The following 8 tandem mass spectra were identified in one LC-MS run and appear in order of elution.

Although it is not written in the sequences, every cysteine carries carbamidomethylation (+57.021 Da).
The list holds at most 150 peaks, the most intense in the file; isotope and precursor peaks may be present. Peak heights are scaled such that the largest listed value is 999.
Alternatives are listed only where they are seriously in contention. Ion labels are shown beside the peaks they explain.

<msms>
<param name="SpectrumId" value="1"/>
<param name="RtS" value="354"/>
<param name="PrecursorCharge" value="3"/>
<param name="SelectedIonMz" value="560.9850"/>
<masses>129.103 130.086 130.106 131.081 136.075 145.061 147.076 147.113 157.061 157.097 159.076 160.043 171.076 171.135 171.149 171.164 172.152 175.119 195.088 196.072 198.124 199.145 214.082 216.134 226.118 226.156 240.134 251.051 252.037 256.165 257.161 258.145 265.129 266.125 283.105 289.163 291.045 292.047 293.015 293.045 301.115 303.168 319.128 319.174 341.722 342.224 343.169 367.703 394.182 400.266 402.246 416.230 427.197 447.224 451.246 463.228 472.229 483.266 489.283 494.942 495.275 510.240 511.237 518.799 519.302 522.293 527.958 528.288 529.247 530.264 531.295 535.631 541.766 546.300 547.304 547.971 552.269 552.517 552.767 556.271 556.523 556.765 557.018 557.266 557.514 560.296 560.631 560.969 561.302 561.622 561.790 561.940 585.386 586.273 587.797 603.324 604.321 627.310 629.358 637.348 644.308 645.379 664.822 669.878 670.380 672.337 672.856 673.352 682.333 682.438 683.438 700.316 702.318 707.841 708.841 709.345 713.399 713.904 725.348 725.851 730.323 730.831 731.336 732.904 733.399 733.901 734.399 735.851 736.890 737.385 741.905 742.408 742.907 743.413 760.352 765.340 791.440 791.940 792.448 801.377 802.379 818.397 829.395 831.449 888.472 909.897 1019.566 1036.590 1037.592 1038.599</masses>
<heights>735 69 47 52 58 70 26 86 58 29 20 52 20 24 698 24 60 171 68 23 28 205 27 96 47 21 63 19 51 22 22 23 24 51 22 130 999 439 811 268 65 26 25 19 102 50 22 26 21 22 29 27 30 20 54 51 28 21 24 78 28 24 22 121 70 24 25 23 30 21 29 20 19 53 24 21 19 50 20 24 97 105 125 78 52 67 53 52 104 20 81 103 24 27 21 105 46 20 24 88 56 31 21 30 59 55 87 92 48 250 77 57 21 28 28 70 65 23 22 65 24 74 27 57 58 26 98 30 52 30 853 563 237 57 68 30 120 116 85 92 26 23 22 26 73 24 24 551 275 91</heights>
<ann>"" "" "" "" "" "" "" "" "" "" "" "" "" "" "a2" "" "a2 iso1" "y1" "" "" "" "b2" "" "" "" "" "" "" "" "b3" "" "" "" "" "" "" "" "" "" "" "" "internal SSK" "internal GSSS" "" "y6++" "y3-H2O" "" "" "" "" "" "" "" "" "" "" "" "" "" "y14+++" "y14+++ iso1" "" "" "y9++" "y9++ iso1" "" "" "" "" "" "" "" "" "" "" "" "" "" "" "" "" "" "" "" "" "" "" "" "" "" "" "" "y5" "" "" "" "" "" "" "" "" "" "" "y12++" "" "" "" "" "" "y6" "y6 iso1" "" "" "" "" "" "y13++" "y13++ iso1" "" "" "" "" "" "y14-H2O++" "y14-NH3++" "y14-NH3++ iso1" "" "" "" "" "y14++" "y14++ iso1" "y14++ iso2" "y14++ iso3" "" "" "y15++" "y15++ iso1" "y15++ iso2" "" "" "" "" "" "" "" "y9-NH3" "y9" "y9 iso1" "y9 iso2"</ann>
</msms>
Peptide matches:
* VVGSSSKPQEPPKGKR [high]
Mods: none
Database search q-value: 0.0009
Source protein: DNA repair protein XRCC1 (Xrcc1, Q60596)
Protein positions: 233-248

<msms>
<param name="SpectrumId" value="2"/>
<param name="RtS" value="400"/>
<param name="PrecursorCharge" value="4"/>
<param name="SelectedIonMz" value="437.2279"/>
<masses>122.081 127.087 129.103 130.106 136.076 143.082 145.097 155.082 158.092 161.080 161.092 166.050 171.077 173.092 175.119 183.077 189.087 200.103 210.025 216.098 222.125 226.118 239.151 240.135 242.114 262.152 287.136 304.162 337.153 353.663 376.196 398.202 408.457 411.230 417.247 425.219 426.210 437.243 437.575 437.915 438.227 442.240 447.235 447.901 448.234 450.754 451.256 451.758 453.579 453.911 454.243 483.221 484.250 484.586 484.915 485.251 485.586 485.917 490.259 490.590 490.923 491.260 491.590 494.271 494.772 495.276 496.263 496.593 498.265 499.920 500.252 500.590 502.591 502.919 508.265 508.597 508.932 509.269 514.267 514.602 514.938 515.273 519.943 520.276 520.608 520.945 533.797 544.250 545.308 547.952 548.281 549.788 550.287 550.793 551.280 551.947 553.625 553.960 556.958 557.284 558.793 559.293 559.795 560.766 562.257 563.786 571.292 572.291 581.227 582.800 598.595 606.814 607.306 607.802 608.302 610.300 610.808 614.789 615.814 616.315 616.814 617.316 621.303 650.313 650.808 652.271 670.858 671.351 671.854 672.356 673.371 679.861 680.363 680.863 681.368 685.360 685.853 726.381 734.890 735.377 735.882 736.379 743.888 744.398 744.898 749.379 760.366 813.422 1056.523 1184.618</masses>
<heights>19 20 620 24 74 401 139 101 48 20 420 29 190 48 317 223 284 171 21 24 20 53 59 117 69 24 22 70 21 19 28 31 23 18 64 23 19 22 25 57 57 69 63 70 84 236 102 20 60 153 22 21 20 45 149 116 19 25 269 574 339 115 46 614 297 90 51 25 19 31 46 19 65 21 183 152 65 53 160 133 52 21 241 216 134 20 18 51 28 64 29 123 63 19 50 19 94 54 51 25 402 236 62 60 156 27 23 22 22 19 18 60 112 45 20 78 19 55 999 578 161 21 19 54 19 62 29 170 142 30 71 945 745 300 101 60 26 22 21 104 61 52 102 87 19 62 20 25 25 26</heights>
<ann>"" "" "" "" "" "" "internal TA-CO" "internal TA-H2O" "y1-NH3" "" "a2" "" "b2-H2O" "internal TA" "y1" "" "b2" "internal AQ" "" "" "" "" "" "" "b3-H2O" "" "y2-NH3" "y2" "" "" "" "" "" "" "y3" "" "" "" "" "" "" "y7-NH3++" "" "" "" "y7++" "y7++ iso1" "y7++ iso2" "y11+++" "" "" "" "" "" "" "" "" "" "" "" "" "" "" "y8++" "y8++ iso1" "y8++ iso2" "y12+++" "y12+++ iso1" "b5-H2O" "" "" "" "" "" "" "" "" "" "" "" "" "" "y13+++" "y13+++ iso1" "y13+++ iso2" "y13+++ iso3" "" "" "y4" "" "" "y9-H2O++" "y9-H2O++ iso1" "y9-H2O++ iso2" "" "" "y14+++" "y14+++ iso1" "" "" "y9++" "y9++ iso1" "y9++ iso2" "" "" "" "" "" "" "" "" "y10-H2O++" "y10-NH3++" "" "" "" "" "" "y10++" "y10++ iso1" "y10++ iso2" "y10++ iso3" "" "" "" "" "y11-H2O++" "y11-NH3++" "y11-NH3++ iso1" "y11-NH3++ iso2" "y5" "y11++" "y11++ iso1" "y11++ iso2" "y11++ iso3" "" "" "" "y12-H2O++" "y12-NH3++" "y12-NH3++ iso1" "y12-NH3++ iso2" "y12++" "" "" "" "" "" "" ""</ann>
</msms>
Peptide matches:
* STAQKNESARQQLER [high]
Mods: none
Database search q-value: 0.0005
Source protein: Myosin-11 (Myh11, O08638)
Protein positions: 1778-1792

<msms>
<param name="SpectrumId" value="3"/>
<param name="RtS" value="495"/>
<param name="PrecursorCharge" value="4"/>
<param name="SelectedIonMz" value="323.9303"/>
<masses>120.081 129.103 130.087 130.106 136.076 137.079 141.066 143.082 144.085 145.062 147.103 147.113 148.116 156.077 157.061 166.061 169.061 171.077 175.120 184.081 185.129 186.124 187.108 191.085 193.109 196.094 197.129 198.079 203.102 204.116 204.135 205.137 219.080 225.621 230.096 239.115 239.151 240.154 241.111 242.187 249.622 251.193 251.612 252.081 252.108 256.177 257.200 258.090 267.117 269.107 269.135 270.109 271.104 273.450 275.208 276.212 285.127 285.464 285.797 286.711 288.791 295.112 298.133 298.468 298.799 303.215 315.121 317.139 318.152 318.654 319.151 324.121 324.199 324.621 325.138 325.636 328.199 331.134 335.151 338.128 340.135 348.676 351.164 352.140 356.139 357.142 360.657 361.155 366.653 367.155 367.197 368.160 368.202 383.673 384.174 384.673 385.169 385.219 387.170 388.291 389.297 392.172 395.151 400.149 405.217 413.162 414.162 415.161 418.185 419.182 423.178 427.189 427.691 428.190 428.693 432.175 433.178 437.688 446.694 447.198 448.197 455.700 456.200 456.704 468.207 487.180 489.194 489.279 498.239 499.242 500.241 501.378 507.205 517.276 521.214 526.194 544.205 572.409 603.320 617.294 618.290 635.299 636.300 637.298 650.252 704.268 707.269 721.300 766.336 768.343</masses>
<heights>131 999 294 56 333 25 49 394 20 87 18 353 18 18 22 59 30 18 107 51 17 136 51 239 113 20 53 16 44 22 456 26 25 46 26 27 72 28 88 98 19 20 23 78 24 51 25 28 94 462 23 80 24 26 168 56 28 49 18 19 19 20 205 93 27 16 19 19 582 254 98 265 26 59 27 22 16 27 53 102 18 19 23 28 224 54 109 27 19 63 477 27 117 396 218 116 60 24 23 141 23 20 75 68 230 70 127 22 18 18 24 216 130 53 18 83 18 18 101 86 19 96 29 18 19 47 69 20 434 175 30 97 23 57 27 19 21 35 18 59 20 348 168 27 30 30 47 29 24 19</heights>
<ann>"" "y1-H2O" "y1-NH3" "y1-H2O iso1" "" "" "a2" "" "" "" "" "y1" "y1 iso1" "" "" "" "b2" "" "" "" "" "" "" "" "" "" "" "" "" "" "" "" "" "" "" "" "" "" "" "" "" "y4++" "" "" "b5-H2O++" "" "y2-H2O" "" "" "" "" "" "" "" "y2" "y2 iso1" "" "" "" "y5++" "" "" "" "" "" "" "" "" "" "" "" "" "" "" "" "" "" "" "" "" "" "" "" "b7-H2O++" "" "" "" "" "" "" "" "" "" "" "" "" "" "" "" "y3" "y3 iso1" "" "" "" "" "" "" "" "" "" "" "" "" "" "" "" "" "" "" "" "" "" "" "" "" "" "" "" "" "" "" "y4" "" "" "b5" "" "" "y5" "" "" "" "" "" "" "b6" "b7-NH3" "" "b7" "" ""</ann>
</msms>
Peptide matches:
* [-17.0265]-QGNHTEAALLKK [fairly high]
Mods: cyclisation to pyroglutamate on the N-terminus
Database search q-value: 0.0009
Source protein: Inositol 1,4,5-trisphosphate-gated calcium channel ITPR2 (Itpr2, Q9Z329)
Protein positions: 80-91

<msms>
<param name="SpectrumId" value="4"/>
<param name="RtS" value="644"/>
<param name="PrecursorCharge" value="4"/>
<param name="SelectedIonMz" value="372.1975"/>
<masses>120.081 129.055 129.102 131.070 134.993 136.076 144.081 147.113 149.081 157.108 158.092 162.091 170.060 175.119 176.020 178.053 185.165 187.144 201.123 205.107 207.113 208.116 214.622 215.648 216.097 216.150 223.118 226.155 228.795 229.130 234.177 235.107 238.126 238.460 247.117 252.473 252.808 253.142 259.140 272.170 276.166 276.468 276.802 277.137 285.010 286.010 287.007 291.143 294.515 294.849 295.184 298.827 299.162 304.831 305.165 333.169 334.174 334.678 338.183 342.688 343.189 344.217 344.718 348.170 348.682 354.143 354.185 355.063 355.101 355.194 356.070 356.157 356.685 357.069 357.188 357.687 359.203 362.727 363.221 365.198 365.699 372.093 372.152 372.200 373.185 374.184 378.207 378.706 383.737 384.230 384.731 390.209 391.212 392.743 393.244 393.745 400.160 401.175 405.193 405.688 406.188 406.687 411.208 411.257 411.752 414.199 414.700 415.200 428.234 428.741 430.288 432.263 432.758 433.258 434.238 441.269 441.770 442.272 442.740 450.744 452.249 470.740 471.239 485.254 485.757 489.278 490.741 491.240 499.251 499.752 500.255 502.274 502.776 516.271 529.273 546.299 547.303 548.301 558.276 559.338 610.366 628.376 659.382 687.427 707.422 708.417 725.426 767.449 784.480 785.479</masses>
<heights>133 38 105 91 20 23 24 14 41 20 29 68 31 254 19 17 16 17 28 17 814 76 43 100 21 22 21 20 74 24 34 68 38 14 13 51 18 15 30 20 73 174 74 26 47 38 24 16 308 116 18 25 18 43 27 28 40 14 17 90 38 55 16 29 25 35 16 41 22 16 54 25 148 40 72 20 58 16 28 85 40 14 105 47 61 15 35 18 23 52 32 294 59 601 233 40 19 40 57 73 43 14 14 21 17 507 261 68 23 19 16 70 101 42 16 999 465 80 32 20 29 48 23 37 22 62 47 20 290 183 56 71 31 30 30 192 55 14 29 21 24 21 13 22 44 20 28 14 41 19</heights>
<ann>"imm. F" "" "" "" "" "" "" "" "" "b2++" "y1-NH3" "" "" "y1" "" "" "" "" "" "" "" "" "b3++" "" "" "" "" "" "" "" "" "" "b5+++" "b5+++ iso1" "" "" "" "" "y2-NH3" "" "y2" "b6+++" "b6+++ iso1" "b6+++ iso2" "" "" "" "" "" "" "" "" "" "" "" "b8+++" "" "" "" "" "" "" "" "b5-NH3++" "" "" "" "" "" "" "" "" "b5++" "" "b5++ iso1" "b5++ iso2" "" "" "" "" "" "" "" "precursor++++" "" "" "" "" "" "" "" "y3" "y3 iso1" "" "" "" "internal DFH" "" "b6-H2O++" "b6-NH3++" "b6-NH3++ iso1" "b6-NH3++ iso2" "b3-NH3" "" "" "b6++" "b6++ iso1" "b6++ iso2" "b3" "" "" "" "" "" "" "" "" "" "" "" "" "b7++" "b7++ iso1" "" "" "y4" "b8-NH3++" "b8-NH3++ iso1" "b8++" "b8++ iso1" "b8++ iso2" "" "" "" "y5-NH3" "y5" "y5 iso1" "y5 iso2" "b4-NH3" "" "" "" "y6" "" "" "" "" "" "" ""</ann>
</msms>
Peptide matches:
* RRDFHDLGVNTR [high]
Mods: none
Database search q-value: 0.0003
Source protein: Piwi-like protein 1 (Piwil1, Q9JMB7)
Protein positions: 84-95

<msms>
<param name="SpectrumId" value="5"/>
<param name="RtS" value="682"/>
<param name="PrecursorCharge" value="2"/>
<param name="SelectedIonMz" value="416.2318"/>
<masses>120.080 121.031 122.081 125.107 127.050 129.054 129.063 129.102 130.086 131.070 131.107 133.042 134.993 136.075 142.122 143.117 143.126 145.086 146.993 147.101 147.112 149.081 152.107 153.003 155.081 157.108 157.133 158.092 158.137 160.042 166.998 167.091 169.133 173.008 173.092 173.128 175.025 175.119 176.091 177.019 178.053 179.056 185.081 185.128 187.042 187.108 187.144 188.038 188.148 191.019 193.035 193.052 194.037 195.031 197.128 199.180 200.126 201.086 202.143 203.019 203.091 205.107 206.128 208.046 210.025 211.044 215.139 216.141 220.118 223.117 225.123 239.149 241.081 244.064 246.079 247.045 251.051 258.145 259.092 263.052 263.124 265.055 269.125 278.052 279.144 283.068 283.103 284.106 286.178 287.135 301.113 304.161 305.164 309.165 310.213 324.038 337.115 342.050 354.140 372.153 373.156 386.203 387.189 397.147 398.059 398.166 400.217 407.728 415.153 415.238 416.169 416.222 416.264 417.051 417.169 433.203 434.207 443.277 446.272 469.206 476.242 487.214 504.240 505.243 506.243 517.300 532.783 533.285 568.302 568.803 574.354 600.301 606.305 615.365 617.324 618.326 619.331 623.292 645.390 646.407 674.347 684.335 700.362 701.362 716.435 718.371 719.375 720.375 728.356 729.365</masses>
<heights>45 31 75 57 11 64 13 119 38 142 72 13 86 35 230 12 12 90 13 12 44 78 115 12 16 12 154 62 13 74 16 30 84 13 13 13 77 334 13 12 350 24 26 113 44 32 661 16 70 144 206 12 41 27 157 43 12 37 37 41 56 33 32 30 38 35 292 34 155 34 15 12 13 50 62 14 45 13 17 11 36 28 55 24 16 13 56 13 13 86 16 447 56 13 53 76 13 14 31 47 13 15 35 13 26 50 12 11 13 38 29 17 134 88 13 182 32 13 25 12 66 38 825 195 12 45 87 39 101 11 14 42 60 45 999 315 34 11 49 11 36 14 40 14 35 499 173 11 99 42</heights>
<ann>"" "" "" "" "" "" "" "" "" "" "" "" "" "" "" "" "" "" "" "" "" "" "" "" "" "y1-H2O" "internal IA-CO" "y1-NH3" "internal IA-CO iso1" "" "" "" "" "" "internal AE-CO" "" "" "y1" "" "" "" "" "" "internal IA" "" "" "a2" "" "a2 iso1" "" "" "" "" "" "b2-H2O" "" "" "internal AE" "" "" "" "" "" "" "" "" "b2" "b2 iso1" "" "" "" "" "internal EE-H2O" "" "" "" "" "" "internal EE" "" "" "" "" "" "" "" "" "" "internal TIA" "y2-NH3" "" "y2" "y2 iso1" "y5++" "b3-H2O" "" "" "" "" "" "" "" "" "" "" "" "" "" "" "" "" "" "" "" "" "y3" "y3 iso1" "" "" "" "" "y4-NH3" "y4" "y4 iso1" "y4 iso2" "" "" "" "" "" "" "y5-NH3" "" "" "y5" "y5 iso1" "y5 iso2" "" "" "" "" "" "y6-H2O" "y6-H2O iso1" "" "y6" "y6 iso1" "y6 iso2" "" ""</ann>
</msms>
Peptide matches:
* LTIAEER [fairly high]
Mods: none
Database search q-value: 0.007

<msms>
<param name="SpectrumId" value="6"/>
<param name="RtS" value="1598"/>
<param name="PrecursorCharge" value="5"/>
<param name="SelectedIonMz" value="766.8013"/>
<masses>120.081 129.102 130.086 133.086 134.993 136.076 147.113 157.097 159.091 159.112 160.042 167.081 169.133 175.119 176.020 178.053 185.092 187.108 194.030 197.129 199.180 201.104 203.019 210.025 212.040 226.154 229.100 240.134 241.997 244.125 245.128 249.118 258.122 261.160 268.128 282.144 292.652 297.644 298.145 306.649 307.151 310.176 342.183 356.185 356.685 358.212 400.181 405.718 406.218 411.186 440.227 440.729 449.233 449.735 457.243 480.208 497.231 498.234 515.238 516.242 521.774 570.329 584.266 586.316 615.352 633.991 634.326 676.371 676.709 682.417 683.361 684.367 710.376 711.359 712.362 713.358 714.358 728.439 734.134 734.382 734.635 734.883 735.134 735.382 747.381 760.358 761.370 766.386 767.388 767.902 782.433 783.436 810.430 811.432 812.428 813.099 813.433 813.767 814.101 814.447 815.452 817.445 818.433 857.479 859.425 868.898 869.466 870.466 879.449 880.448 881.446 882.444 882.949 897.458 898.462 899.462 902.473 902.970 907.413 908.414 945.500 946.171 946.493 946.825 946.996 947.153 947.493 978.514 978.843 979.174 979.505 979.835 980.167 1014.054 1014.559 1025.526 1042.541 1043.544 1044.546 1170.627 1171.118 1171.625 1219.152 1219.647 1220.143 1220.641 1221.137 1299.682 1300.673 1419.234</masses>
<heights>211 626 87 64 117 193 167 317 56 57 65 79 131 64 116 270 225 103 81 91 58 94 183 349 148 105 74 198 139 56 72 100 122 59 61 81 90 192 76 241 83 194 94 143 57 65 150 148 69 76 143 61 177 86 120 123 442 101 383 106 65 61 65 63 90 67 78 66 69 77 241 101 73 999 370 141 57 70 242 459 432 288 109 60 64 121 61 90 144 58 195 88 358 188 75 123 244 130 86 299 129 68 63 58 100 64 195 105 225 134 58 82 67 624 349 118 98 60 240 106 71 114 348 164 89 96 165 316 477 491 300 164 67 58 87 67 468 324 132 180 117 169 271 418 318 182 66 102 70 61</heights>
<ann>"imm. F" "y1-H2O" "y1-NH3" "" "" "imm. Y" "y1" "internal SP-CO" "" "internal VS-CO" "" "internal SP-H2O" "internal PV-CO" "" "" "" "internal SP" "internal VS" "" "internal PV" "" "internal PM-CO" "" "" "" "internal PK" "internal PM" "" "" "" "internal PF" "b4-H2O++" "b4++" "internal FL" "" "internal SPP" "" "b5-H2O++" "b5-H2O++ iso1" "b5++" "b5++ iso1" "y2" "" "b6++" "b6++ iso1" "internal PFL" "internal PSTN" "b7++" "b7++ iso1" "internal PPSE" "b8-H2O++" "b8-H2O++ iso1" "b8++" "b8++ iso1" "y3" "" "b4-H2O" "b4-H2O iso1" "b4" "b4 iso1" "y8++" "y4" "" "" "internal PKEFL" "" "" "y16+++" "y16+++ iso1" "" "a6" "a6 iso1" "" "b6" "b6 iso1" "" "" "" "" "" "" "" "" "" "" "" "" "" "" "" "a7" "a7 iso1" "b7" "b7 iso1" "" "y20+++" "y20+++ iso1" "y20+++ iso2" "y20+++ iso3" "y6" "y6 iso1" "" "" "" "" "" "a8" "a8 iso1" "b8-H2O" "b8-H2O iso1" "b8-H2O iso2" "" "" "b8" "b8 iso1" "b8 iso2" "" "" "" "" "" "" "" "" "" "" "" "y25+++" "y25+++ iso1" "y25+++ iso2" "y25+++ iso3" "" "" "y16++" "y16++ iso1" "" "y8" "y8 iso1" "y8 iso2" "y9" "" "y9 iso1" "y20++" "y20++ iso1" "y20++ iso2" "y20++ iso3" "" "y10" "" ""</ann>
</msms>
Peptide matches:
* RCPTPVVSPPSTNPPSEPKEFLIEKPMPFLFYK [high]
Mods: only the fixed ones
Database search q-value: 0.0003
Source protein: Lymphocyte antigen 6K (Ly6k, Q9CWP4)
Protein positions: 68-100

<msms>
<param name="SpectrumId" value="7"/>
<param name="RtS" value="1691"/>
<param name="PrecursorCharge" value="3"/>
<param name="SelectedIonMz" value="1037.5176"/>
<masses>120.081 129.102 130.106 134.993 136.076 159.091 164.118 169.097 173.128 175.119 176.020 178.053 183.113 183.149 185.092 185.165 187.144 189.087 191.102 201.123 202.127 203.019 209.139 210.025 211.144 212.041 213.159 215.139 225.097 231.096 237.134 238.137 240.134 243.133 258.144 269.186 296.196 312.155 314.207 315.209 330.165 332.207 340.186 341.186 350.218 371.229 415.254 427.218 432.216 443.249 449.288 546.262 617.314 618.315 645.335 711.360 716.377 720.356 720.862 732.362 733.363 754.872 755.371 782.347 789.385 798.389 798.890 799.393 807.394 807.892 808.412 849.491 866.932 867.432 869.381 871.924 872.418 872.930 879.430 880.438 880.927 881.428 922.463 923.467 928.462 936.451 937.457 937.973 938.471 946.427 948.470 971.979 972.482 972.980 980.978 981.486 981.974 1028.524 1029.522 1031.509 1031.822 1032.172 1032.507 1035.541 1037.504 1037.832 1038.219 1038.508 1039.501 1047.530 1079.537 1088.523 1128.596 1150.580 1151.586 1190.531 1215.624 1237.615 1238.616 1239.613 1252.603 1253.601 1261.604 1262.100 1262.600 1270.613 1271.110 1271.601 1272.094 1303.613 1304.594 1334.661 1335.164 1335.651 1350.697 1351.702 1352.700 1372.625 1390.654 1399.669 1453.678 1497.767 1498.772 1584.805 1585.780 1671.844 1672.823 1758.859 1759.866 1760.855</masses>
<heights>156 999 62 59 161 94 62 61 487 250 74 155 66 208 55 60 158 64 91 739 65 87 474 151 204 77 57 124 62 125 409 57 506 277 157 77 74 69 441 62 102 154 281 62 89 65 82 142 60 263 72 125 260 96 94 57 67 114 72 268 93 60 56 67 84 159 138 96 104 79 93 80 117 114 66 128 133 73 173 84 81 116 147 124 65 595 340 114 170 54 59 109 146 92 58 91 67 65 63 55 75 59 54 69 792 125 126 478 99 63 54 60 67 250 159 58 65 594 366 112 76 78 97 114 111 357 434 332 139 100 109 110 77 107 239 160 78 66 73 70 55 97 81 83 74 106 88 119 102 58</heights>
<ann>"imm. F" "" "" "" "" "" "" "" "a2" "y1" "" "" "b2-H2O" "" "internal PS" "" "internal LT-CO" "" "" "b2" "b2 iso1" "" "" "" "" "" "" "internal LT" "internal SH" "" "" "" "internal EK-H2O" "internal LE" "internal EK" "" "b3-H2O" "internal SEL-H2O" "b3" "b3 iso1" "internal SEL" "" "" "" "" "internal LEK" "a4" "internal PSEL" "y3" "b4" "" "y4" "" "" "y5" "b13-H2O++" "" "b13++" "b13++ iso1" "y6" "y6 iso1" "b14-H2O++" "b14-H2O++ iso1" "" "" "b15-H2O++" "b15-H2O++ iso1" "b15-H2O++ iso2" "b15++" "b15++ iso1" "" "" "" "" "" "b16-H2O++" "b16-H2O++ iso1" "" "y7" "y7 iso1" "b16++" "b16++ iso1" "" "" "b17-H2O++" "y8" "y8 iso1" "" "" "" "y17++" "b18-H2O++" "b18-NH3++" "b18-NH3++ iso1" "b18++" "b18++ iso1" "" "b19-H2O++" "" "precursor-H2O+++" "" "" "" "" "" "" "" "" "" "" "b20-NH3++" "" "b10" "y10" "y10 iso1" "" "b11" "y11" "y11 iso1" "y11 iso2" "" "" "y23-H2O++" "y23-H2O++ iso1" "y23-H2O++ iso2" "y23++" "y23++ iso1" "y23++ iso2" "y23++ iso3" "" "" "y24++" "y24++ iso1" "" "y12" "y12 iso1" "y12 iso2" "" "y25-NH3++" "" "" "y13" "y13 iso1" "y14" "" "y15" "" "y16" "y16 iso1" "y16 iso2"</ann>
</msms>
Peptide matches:
* SLLEKPSELMSHSSSFLSLTGFSVNQER [high]
Mods: none
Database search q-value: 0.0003
Source protein: Nonsense-mediated mRNA decay factor SMG7 (Smg7, Q5RJH6)
Protein positions: 917-944

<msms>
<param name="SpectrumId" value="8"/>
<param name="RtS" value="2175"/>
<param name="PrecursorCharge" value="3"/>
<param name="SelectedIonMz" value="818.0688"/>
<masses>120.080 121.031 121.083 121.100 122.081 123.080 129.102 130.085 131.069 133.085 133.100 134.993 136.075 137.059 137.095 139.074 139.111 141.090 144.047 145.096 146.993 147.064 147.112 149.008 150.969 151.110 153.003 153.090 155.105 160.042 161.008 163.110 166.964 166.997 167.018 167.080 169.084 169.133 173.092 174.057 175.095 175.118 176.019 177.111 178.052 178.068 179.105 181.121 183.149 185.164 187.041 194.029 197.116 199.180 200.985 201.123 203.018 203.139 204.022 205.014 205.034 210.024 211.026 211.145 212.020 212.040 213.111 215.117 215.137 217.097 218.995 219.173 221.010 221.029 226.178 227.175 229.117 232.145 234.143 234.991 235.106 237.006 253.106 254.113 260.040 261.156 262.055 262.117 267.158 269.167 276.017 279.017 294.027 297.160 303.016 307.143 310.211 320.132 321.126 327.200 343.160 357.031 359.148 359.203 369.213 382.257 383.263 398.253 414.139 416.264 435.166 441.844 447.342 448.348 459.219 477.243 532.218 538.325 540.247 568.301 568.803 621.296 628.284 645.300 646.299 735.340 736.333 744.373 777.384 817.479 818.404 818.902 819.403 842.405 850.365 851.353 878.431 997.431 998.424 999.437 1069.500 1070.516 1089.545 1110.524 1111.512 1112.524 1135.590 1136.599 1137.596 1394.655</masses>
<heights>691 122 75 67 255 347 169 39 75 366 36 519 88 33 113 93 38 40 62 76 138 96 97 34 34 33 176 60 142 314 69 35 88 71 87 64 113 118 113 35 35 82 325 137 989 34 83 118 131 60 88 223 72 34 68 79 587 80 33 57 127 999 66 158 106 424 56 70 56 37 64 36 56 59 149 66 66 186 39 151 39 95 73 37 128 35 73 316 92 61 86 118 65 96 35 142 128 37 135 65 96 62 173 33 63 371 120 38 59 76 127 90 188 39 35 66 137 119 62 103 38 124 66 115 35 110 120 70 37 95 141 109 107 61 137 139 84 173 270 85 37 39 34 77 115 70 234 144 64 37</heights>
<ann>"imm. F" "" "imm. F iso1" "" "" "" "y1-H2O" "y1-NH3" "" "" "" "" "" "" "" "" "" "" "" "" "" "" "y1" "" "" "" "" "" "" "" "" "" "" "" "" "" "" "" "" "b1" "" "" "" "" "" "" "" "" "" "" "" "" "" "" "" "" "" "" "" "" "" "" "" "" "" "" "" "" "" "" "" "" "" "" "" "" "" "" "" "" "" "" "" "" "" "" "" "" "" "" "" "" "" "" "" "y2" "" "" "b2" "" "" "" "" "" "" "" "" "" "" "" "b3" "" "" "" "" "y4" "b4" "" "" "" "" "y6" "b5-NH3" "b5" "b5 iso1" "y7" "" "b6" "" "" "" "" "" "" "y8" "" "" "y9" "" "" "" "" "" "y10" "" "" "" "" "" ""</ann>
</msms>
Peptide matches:
* [+42.0106]-MFNPLVLDSPSVIFDNGSGLCK [fairly high]
Mods: acetylation on the N-terminus
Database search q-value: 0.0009
Source protein: Actin-related protein T2 (Actrt2, Q9D9L5)
Protein positions: 1-22

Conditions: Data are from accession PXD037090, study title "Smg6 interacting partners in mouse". The sample comes from Mus musculus. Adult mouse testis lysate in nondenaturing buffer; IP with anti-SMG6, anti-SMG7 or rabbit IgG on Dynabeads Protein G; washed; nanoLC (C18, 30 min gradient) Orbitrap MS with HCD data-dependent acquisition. Sample conditions: material: testis lysate; treatment: immunoprecipitation with anti-SMG7. The protease here was trypsin. The fragmentation method was HCD, and the measurements were made on LTQ Orbitrap Elite.